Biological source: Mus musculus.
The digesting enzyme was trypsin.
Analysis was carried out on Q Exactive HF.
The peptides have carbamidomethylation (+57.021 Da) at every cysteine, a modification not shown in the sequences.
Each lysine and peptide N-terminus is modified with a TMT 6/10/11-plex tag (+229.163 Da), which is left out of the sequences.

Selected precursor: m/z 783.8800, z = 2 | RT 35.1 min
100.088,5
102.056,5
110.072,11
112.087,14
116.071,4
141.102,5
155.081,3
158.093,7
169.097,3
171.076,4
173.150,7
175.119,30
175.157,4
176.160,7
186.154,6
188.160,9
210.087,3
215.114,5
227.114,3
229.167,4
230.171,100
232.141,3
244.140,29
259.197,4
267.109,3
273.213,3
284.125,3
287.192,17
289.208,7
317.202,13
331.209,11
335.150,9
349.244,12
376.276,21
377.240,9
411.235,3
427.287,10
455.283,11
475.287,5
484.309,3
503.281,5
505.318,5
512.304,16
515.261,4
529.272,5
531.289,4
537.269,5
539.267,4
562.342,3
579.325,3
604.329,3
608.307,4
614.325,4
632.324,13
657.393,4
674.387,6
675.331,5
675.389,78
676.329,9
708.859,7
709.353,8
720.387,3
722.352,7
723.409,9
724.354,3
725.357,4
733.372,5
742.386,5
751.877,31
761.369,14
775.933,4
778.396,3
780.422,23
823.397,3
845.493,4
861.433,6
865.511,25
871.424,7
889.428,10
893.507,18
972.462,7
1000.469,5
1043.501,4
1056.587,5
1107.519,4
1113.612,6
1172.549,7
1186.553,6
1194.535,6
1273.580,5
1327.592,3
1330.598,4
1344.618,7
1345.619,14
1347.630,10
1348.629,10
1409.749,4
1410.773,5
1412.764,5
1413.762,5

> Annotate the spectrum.
102.056 = immonium E, 112.087 = immonium R-NH3, 158.093 = y1-NH3, 175.119 = y1, 215.114 = y2-NH3, 230.171 = tag ion, 232.141 = y2, 289.208 = a1, 317.202 = b1, 331.209 = y3, 475.287 = a2, 503.281 = b2, 531.289 = y5, 604.329 = a3, 614.325 = y6-CH4SO, 632.324 = b3, 733.372 = a4, 742.386 = y7-CH4SO, 751.877 = precursor-CH4SO^2, 761.369 = b4, 861.433 = a5, 871.424 = y8-CH4SO, 889.428 = b5, 972.462 = b6-CH4SO, 1000.469 = y9-CH4SO, 1043.501 = b7-CH4SO, 1172.549 = b8-CH4SO, 1186.553 = y10-CH4SO

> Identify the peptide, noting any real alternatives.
{"SWEEQM[Oxidation]AEVGR": "99%"}

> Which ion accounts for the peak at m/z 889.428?
It is b5 at m/z 889.428: the first 5 residues (SWEEQ), charge 1+.